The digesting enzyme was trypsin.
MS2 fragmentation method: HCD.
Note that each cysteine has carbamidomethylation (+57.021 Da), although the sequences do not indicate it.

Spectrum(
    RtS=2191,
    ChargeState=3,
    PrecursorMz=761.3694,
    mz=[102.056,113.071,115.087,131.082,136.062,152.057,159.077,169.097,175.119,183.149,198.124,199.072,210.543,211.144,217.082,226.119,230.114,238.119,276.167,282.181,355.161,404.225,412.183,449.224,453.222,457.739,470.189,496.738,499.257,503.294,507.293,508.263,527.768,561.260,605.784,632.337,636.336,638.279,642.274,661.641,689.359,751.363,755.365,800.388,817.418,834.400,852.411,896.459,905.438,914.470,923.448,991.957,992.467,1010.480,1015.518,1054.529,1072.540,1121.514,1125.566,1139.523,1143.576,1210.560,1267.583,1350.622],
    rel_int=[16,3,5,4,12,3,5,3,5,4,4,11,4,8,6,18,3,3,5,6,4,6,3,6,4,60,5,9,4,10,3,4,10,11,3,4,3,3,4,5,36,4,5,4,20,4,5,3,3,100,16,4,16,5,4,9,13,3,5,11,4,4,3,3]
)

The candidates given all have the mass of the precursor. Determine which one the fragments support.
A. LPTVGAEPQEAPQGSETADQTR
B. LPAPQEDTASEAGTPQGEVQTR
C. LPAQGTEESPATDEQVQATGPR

Which one? B, LPAPQEDTASEAGTPQGEVQTR. b and y ions matched to peaks: 4 for A, 24 for B and 4 for C.

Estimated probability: 0.98
Matched peaks: E immonium at 102.06; internal AS-CO at 131.08; internal AS at 159.08; internal PA at 169.10; y1 at 175.12; a2 at 183.15; internal PQ-CO at 198.12; internal DT-H2O at 199.07; b2 at 211.14; internal DT at 217.08; internal PQ at 226.12; internal QT at 230.11; y2 at 276.17; b3 at 282.18; internal PQE at 355.16; y3 at 404.23; internal PQGE at 412.18; y8-NH3^2+ at 449.22; y8^2+ at 457.74; internal PQED at 470.19; y9-H2O^2+ at 499.26; y4 at 503.29; b5 at 507.29; y9^2+ at 508.26; y10-H2O^2+ at 527.77; y5 at 632.34; b6 at 636.34; internal PAPQED at 638.28; internal PQEDTA at 642.27; y6 at 689.36; b7 at 751.36; prec-H2O^3+ at 755.37; y7-NH3 at 800.39; y7 at 817.42; b8-H2O at 834.40; b8 at 852.41; y8-H2O at 896.46; b9-H2O at 905.44; y8 at 914.47; b9 at 923.45; y19-H2O^2+ at 991.96; b10-H2O at 992.47; b10 at 1010.48; y9 at 1015.52; y10-H2O at 1054.53; y10 at 1072.54; b11-H2O at 1121.51; y11-H2O at 1125.57; b11 at 1139.52; y11 at 1143.58; b12 at 1210.56; b13 at 1267.58; b14-H2O at 1350.62